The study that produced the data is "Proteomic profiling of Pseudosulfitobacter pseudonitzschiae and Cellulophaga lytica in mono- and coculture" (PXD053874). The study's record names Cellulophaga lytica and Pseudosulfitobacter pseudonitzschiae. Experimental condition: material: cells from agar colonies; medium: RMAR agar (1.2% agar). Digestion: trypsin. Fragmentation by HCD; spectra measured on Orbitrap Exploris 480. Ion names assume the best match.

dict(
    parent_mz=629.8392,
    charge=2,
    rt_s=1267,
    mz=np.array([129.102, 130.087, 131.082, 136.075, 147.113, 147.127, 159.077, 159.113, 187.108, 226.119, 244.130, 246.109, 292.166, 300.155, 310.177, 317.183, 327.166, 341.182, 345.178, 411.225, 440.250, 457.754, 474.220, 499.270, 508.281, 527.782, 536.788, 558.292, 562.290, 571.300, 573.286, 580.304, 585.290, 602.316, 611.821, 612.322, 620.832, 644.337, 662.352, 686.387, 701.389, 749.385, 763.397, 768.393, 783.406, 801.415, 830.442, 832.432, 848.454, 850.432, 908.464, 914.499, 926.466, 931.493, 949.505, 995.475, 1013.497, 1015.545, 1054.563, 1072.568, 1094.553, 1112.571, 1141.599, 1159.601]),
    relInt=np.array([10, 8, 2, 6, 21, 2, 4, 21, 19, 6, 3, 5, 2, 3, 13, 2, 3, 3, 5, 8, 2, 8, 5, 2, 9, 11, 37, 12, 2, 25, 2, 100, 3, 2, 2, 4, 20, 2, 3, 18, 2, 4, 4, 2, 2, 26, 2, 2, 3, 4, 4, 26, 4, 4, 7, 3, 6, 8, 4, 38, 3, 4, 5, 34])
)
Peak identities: y1 at 147.113, y2 at 310.177, y3 at 411.225, y4 at 558.292, y5 at 686.387, y6 at 801.415, y7 at 914.499, y7^2 at 457.754, y8 at 1015.545, y8^2 at 508.281, y9 at 1072.568, y9^2 at 536.788, y10 at 1159.601, y10^2 at 580.304, b2 at 187.108, b3 at 244.130, b4 at 345.178, b6 at 573.286, b7 at 701.389, b8 at 848.454, b9 at 949.505, b10 at 1112.571, y1-H2O at 129.102, y1-NH3 at 130.087, y2-H2O at 292.166, y6-H2O at 783.406, y8-H2O^2 at 499.270, y9-H2O at 1054.563, y9-H2O^2 at 527.782, y10-H2O at 1141.599, y10-H2O^2 at 571.300, b3-H2O at 226.119, b4-H2O at 327.166, b5-H2O at 440.250, b8-H2O at 830.442, b9-H2O at 931.493, b10-H2O at 1094.553, a2 at 159.113, a4 at 317.183, parent-H2O^2 at 620.832, internal GT-CO at 131.082, internal GT at 159.077, internal SGT at 246.109, Imm-Y at 136.075
Best hit: VSGTLDKFTYK
P(correct): 99%
Next best: none
Formula: C58H91N13O18
Theoretical neutral mass: 1257.6605 Da
Precursor error: +2.7 ppm
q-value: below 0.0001
Protein: TonB-dependent receptor plug (Celly_0153, F0RGG3)
Position in protein: 198-208
Protein's organism: Cellulophaga lytica
Neutral mass: 1257.664 Da
Order not shown by the fragments: none